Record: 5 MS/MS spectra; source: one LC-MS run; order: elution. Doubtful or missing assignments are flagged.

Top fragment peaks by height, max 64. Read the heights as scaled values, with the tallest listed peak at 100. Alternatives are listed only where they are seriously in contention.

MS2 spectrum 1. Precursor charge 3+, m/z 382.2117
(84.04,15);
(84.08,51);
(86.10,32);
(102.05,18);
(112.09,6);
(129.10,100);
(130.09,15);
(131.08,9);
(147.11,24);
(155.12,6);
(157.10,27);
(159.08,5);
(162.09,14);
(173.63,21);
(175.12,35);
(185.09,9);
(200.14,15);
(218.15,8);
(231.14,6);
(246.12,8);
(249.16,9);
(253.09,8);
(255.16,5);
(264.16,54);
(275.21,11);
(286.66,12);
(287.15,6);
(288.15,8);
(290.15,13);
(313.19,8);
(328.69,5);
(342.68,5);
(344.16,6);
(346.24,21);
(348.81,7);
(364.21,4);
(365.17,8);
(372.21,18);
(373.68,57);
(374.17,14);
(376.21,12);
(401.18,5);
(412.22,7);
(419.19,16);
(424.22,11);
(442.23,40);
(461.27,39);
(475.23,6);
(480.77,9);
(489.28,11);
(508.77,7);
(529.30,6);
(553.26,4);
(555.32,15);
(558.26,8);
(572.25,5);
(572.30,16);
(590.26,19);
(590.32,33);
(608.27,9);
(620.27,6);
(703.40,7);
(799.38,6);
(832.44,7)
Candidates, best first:
* [Delta:H(2)C(2)]-SAKEIEDAKK (prob. 80%)
* another sequence or form (prob. 20%)
Precursor neutral mass: 1143.613 Da
Annotated peaks:
(84.04,15) "Imm-E-H2O";
(84.08,51) "Imm-K-NH3";
(86.10,32) "Imm-L/I";
(102.05,18) "Imm-E";
(112.09,6) "none";
(129.10,100) "y1-H2O";
(130.09,15) "y1-NH3";
(131.08,9) "none";
(147.11,24) "y1";
(155.12,6) "none";
(157.10,27) "b3 2+";
(159.08,5) "none";
(162.09,14) "none";
(173.63,21) "y3 2+";
(175.12,35) "none";
(185.09,9) "b2";
(200.14,15) "none";
(218.15,8) "none";
(231.14,6) "y4 2+";
(246.12,8) "none";
(249.16,9) "none";
(253.09,8) "none";
(255.16,5) "none";
(264.16,54) "none";
(275.21,11) "y2";
(286.66,12) "y5-H2O 2+";
(287.15,6) "none";
(288.15,8) "none";
(290.15,13) "none";
(313.19,8) "b3";
(328.69,5) "none";
(342.68,5) "b6 2+";
(344.16,6) "none";
(346.24,21) "y3";
(348.81,7) "none";
(364.21,4) "none";
(365.17,8) "none";
(372.21,18) "none";
(373.68,57) "none";
(374.17,14) "none";
(376.21,12) "precursor-H2O 3+";
(401.18,5) "none";
(412.22,7) "none";
(419.19,16) "none";
(424.22,11) "b4-H2O";
(442.23,40) "b4";
(461.27,39) "y4";
(475.23,6) "none";
(480.77,9) "y8 2+";
(489.28,11) "none";
(508.77,7) "none";
(529.30,6) "none";
(553.26,4) "none";
(555.32,15) "b5";
(558.26,8) "none";
(572.25,5) "none";
(572.30,16) "y5-H2O";
(590.26,19) "none";
(590.32,33) "y5";
(608.27,9) "none";
(620.27,6) "none";
(703.40,7) "y6";
(799.38,6) "b7";
(832.44,7) "y7"

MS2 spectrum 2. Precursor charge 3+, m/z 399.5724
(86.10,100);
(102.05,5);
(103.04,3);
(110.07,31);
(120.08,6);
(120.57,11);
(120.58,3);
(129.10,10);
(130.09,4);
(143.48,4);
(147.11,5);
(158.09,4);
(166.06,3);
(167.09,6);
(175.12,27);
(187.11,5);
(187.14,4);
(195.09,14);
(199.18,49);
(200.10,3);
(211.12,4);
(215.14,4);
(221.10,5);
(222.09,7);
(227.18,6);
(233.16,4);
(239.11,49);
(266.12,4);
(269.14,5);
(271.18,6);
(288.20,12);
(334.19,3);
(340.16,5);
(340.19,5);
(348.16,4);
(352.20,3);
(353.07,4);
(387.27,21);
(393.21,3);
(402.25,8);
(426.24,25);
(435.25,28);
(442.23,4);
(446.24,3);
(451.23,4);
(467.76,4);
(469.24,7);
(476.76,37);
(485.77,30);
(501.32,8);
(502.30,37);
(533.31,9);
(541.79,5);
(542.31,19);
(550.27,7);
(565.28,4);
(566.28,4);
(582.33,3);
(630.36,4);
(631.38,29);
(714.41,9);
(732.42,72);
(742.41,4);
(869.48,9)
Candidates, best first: unknown
Precursor neutral mass: 1195.695 Da

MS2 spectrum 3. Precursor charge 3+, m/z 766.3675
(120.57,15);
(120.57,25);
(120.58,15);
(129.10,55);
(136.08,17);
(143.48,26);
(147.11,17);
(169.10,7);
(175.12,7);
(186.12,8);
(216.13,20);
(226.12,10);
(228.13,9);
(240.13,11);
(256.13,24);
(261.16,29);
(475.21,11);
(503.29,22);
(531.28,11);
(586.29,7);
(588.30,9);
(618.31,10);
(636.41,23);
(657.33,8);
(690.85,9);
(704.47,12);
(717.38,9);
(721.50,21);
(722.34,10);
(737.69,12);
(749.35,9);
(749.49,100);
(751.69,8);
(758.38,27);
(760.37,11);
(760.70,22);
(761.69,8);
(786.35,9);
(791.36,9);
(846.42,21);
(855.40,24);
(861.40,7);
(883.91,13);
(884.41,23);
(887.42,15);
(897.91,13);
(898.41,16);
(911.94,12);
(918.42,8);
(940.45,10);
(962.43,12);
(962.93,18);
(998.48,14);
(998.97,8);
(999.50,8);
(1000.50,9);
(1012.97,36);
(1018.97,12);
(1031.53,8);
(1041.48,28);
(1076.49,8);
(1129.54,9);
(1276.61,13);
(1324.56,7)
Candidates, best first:
* SKSDIGSADNYQK[Carbamidomethyl]EVDEINK (prob. 65%)
* another sequence or form (prob. 35%)
Precursor neutral mass: 2296.081 Da
Annotated peaks:
(120.57,15) "none";
(120.57,25) "none";
(120.58,15) "none";
(129.10,55) "y1-H2O";
(136.08,17) "Imm-Y";
(143.48,26) "none";
(147.11,17) "y1";
(169.10,7) "none";
(175.12,7) "none";
(186.12,8) "none";
(216.13,20) "b2";
(226.12,10) "none";
(228.13,9) "none";
(240.13,11) "none";
(256.13,24) "none";
(261.16,29) "y2";
(475.21,11) "none";
(503.29,22) "y4";
(531.28,11) "b5";
(586.29,7) "none";
(588.30,9) "b6";
(618.31,10) "y5";
(636.41,23) "none";
(657.33,8) "none";
(690.85,9) "none";
(704.47,12) "none";
(717.38,9) "y6";
(721.50,21) "none";
(722.34,10) "none";
(737.69,12) "none";
(749.35,9) "none";
(749.49,100) "none";
(751.69,8) "none";
(758.38,27) "none";
(760.37,11) "precursor-H2O 3+";
(760.70,22) "precursor-NH3 3+";
(761.69,8) "none";
(786.35,9) "none";
(791.36,9) "none";
(846.42,21) "y7";
(855.40,24) "y14 2+";
(861.40,7) "b9";
(883.91,13) "y15 2+";
(884.41,23) "y15 2+ isotope";
(887.42,15) "none";
(897.91,13) "b16 2+";
(898.41,16) "b16 2+ isotope";
(911.94,12) "none";
(918.42,8) "none";
(940.45,10) "y16 2+";
(962.43,12) "b17 2+";
(962.93,18) "b17 2+ isotope";
(998.48,14) "none";
(998.97,8) "none";
(999.50,8) "none";
(1000.50,9) "none";
(1012.97,36) "none";
(1018.97,12) "b18 2+";
(1031.53,8) "y8";
(1041.48,28) "y18 2+";
(1076.49,8) "none";
(1129.54,9) "none";
(1276.61,13) "none";
(1324.56,7) "none"

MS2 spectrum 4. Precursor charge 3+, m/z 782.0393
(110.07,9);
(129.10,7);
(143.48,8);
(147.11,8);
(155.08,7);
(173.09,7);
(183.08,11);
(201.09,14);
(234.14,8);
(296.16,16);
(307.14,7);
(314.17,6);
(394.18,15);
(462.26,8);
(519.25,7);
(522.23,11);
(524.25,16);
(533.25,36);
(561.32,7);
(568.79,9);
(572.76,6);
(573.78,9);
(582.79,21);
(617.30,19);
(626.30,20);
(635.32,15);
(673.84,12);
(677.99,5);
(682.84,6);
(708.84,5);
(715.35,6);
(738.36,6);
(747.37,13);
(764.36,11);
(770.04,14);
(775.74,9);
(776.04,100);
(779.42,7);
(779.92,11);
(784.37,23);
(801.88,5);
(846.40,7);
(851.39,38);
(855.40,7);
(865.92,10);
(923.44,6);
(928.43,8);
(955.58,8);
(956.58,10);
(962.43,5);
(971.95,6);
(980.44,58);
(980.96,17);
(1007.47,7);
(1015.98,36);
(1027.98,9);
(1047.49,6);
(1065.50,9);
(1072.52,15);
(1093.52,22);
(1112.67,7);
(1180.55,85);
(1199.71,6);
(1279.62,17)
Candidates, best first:
* [Acetyl]-GTIANDKGEHVSIESEIQSC[Carbamidomethyl]K (prob. 55%)
* another sequence or form (prob. 45%)
Precursor neutral mass: 2343.096 Da
Annotated peaks:
(110.07,9) "Imm-H";
(129.10,7) "y1-H2O";
(143.48,8) "none";
(147.11,8) "y1";
(155.08,7) "none";
(173.09,7) "a2";
(183.08,11) "b2-H2O";
(201.09,14) "b2";
(234.14,8) "none";
(296.16,16) "b3-H2O";
(307.14,7) "y2";
(314.17,6) "b3";
(394.18,15) "y3";
(462.26,8) "none";
(519.25,7) "none";
(522.23,11) "y4";
(524.25,16) "b10-H2O 2+";
(533.25,36) "b10 2+";
(561.32,7) "none";
(568.79,9) "none";
(572.76,6) "none";
(573.78,9) "b11-H2O 2+";
(582.79,21) "b11 2+";
(617.30,19) "none";
(626.30,20) "b12 2+";
(635.32,15) "y5";
(673.84,12) "b13-H2O 2+";
(677.99,5) "none";
(682.84,6) "b13 2+";
(708.84,5) "y12 2+";
(715.35,6) "y19 3+";
(738.36,6) "b14-H2O 2+";
(747.37,13) "b14 2+";
(764.36,11) "y6";
(770.04,14) "none";
(775.74,9) "none";
(776.04,100) "precursor-H2O 3+";
(779.42,7) "none";
(779.92,11) "none";
(784.37,23) "none";
(801.88,5) "y14 2+";
(846.40,7) "b16-H2O 2+";
(851.39,38) "y7";
(855.40,7) "b16 2+";
(865.92,10) "y15 2+";
(923.44,6) "y16 2+";
(928.43,8) "b9";
(955.58,8) "none";
(956.58,10) "none";
(962.43,5) "y8-H2O";
(971.95,6) "y17-NH3 2+";
(980.44,58) "y8";
(980.96,17) "none";
(1007.47,7) "y18-NH3 2+";
(1015.98,36) "y18 2+";
(1027.98,9) "none";
(1047.49,6) "b10-H2O";
(1065.50,9) "b10";
(1072.52,15) "y19 2+";
(1093.52,22) "y9";
(1112.67,7) "none";
(1180.55,85) "y10";
(1199.71,6) "none";
(1279.62,17) "y11"

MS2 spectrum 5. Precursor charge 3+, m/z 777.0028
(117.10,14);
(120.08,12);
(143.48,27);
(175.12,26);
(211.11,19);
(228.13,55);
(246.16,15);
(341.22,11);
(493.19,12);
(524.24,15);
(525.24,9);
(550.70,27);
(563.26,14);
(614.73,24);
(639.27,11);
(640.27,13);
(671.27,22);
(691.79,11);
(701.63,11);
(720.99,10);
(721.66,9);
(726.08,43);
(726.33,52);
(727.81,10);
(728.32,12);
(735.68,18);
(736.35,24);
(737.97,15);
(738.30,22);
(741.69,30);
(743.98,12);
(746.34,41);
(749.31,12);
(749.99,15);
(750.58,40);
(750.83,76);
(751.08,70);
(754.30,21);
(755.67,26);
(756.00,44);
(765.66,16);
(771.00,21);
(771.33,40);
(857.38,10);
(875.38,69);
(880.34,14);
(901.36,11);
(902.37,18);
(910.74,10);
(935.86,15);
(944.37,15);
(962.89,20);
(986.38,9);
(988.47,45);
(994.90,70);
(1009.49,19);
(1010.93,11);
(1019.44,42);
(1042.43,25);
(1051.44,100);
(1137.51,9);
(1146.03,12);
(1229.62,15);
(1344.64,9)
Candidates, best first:
* VQLTQM[Oxidation]DDDQLLENEQEAR with a calcium ion in place of two protons (+37.947 Da); the site is not settled (prob. 90%)
Precursor neutral mass: 2327.987 Da
Annotated peaks:
(117.10,14) "none";
(120.08,12) "none";
(143.48,27) "none";
(175.12,26) "y1";
(211.11,19) "b2-NH3";
(228.13,55) "b2";
(246.16,15) "y2";
(341.22,11) "b3";
(493.19,12) "none";
(524.24,15) "none";
(525.24,9) "none";
(550.70,27) "none";
(563.26,14) "none";
(614.73,24) "none";
(639.27,11) "none";
(640.27,13) "none";
(671.27,22) "none";
(691.79,11) "none";
(701.63,11) "none";
(720.99,10) "none";
(721.66,9) "none";
(726.08,43) "none";
(726.33,52) "none";
(727.81,10) "none";
(728.32,12) "none";
(735.68,18) "none";
(736.35,24) "none";
(737.97,15) "none";
(738.30,22) "none";
(741.69,30) "none";
(743.98,12) "y18 3+";
(746.34,41) "y6";
(749.31,12) "y12 2+";
(749.99,15) "none";
(750.58,40) "none";
(750.83,76) "none";
(751.08,70) "none";
(754.30,21) "none";
(755.67,26) "precursor-CH4SO 3+";
(756.00,44) "precursor-CH4SO 3+ isotope";
(765.66,16) "none";
(771.00,21) "precursor-H2O 3+";
(771.33,40) "precursor-NH3 3+";
(857.38,10) "y7-H2O";
(875.38,69) "y7";
(880.34,14) "y14 2+";
(901.36,11) "none";
(902.37,18) "none";
(910.74,10) "none";
(935.86,15) "y15-NH3 2+";
(944.37,15) "y15 2+";
(962.89,20) "y16-CH4SO 2+";
(986.38,9) "y16-NH3 2+";
(988.47,45) "y8";
(994.90,70) "y16 2+";
(1009.49,19) "none";
(1010.93,11) "none";
(1019.44,42) "y17-CH4SO 2+";
(1042.43,25) "y17-H2O 2+";
(1051.44,100) "y17 2+";
(1137.51,9) "none";
(1146.03,12) "none";
(1229.62,15) "y10";
(1344.64,9) "y11"

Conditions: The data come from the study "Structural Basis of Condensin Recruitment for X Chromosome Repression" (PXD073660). Source organism: Caenorhabditis elegans. The study asks how the C. elegans dosage compensation condensin IDC is recruited to the X chromosomes and identifies SDC-3 as an adaptor binding the DPY-27 elbow. Purified recombinant condensin IDC subcomplexes and SDC-3 fragments were cross-linked with BS3 and analysed by cross-linking mass spectrometry to support cryo-EM structural modelling. Recorded for this sample: treatment: BS3 cross-linking; dose: 0.5 mM BS3; extract: in-gel trypsin digest of cross-linked bands. Digestion of the proteins employed trypsin. Analysis was carried out on Orbitrap Ascend.